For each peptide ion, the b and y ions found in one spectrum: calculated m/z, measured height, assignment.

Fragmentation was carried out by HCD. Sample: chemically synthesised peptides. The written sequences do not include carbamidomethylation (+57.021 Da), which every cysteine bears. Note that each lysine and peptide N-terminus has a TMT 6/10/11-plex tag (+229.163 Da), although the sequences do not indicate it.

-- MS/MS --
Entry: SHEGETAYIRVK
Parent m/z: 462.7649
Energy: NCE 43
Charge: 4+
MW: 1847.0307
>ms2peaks
211.153 ... 0.040 "y3^3"
227.634 ... 0.630 "b2^2"
292.156 ... 0.320 "b3^2"
316.226 ... 0.190 "y3^2"
317.202 ... 0.950 "b1"
320.666 ... 0.440 "b4^2"
372.768 ... 0.110 "y4^2"
376.276 ... 0.720 "y1"
385.188 ... 0.140 "b5^2"
435.711 ... 0.080 "b6^2"
454.261 ... 1.000 "b2"
471.230 ... 0.030 "b7^2"
475.344 ... 0.380 "y2"
489.819 ... 0.350 "y6^2"
540.342 ... 0.390 "y7^2"
583.304 ... 0.080 "b3"
604.864 ... 0.140 "y8^2"
633.374 ... 0.340 "y9^2"
640.325 ... 0.080 "b4"
697.896 ... 0.110 "y10^2"
769.368 ... 0.040 "b5"

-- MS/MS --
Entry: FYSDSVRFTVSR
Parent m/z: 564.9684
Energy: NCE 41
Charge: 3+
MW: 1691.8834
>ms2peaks
175.119 ... 0.780 "y1"
262.151 ... 0.140 "y2"
361.219 ... 0.160 "y3"
377.239 ... 0.380 "b1"
383.222 ... 0.050 "y6^2"
432.756 ... 0.040 "y7^2"
462.267 ... 0.340 "y4"
476.272 ... 0.990 "y8^2"
533.786 ... 0.040 "y9^2"
540.302 ... 0.270 "b2"
542.785 ... 0.180 "b7^2"
577.302 ... 0.070 "y10^2"
609.336 ... 0.720 "y5"
616.319 ... 0.050 "b8^2"
627.334 ... 0.200 "b3"
658.833 ... 0.170 "y11^2"
666.843 ... 0.140 "b9^2"
716.377 ... 0.050 "b10^2"
742.361 ... 1.000 "b4"
759.893 ... 0.150 "b11^2"
829.393 ... 0.400 "b5"
928.461 ... 0.100 "b6"
951.537 ... 0.010 "y8"
1316.659 ... 0.020 "y11"

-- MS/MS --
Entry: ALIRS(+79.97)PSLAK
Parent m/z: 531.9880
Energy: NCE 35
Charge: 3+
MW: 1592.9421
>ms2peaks
301.207 ... 0.070 "b1"
342.242 ... 0.400 "b4^2"
372.744 ... 0.040 "y5^2"
376.276 ... 0.360 "y1"
414.291 ... 0.130 "b2"
425.741 ... 1.000 "b5^2"
447.313 ... 0.480 "y2"
517.784 ... 0.020 "b7^2"
527.375 ... 0.130 "b3"
560.397 ... 0.250 "y3"
574.326 ... 0.020 "b8^2"
609.844 ... 0.050 "b9^2"
647.429 ... 0.070 "y4"
744.482 ... 0.900 "y5"

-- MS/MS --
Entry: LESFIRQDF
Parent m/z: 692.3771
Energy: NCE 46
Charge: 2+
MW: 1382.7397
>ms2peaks
166.086 ... 0.150 "y1"
281.113 ... 0.040 "y2"
343.254 ... 0.260 "b1"
409.172 ... 0.020 "y3"
472.297 ... 0.550 "b2"
488.295 ... 0.080 "b6^2"
552.324 ... 0.010 "b7^2"
559.329 ... 1.000 "b3"
565.273 ... 0.050 "y4"
609.838 ... 0.030 "b8^2"
706.397 ... 0.730 "b4"
819.481 ... 0.160 "b5"
825.425 ... 0.040 "y6"
912.457 ... 0.110 "y7"
1041.500 ... 0.050 "y8"

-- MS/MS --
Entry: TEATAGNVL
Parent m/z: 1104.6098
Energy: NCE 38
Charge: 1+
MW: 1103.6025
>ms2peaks
331.218 ... 0.400 "b1"
460.260 ... 1.000 "b2"
531.298 ... 0.730 "b3"
632.345 ... 0.730 "b4"
703.382 ... 0.330 "b5"
760.404 ... 0.330 "b6"
874.447 ... 0.470 "b7"
973.515 ... 0.070 "b8"

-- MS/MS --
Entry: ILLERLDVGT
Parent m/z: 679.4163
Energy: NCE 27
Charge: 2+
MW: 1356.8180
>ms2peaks
177.087 ... 0.030 "y2"
343.254 ... 0.200 "b1"
427.787 ... 0.050 "b5^2"
456.338 ... 0.090 "b2"
484.329 ... 0.030 "b6^2"
541.842 ... 1.000 "b7^2"
569.422 ... 0.070 "b3"
591.376 ... 0.300 "b8^2"
619.887 ... 0.240 "b9^2"
660.367 ... 0.080 "y6"
698.465 ... 0.110 "b4"
789.410 ... 0.040 "y7"
902.494 ... 0.060 "y8"
1015.578 ... 0.230 "y9"
1082.677 ... 0.010 "b7"
1181.745 ... 0.010 "b8"